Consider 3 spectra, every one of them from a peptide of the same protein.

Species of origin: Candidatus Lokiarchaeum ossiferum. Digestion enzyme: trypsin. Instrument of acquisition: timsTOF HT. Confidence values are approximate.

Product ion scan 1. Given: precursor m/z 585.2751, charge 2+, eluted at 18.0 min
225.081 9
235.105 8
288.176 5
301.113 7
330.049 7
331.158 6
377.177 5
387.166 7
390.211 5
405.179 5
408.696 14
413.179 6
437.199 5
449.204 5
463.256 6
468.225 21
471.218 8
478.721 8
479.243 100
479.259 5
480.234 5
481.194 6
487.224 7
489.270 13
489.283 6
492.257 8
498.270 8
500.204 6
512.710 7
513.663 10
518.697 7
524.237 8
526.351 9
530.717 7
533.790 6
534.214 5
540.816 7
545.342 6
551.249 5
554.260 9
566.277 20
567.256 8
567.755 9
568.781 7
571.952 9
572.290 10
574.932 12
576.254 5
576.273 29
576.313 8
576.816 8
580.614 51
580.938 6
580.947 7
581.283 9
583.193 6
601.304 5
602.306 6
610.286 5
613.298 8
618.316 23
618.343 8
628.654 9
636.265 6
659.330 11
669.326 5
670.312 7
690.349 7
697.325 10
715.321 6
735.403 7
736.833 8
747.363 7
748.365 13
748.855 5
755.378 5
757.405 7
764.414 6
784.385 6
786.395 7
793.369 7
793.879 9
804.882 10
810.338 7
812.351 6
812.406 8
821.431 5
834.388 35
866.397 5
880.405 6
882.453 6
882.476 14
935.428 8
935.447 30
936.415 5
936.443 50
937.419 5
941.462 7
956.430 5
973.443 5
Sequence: AYTSEEVQSR (99%)
Matched peaks: 834.39: y7; 935.45: y8; 576.27: p-18(2+); 618.32: y5; 468.23: y8(2+); 408.70: y7-18(2+); 235.11: b2; 747.36: y6; 489.28: y4; 405.18: b4-18; 390.21: y3; 534.21: b5-18; 601.30: y5-17

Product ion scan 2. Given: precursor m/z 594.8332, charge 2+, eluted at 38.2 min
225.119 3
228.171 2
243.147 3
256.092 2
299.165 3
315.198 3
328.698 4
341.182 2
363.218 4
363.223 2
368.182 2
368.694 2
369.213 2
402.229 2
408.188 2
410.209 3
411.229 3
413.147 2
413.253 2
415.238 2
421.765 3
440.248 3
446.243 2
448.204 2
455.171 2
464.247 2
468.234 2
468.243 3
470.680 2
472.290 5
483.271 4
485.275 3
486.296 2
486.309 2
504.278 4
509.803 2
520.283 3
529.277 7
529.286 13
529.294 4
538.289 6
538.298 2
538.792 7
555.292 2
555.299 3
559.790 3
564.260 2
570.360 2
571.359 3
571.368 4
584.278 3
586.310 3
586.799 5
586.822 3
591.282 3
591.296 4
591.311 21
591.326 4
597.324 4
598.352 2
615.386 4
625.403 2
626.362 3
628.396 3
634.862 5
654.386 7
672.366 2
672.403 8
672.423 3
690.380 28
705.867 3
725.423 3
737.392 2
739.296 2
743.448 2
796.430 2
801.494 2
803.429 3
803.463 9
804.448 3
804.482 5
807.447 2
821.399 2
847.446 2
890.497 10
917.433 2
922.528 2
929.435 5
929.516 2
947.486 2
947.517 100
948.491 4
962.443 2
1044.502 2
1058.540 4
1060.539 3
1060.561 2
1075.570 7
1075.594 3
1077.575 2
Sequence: IQGSLVSSLER (99%)
Matched peaks: 947.52: y9; 690.38: y6; 591.31: y5; 529.29: y10-18(2+); 890.50: y8; 803.46: y7; 1075.57: y10; 538.79: y10(2+)+i; 538.29: y10(2+); 504.28: y4; 1058.54: y10-17; 225.12: b2-17; 402.23: y7(2+); 929.52: y9-18; 570.36: a6; 598.35: b6; 672.37: y6-18

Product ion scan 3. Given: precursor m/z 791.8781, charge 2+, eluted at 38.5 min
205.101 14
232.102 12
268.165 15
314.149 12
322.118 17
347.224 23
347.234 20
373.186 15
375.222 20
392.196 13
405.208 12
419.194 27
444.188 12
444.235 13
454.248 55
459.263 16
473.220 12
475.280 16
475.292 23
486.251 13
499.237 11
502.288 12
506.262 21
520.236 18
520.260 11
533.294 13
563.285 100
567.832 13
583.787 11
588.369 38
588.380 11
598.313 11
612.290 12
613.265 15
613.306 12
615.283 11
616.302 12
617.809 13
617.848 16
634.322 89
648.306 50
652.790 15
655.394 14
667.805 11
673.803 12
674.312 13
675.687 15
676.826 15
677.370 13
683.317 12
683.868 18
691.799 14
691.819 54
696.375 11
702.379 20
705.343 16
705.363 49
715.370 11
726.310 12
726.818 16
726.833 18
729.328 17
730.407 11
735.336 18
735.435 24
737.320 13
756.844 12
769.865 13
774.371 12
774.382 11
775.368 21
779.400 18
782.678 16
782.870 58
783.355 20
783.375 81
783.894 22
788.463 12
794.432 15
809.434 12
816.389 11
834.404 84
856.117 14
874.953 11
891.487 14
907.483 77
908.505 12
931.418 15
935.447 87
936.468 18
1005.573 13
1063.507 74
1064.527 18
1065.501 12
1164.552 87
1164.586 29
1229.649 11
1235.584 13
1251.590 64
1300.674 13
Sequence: LSMSTQTEAAGMLDK (99%)
Matched peaks: 563.29: y5; 634.32: y6; 1164.55: y11; 935.45: y9; 834.40: y8; 783.38: p-18(2+)+i; 1063.51: y10; 1251.59: y12; 782.87: p-18(2+); 691.82: y13(2+); 648.31: b6; 705.36: y7; 419.19: b4; 506.26: y4; 783.36: p-17(2+); 375.22: y3; 735.34: y14(2+); 520.24: b5; 726.82: y14-17(2+); 931.42: b9-18; 683.32: y13-17(2+); 616.30: y6-18; 314.15: b3-18; 816.39: y8-18

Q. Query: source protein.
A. Transcription initiation factor IIB (NEF87_002283, A0ABY6HR68).

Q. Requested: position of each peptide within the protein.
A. AYTSEEVQSR (52-61), IQGSLVSSLER (103-113), LSMSTQTEAAGMLDK (229-243).

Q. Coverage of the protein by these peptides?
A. Of 302 residues, they cover 36 (12%).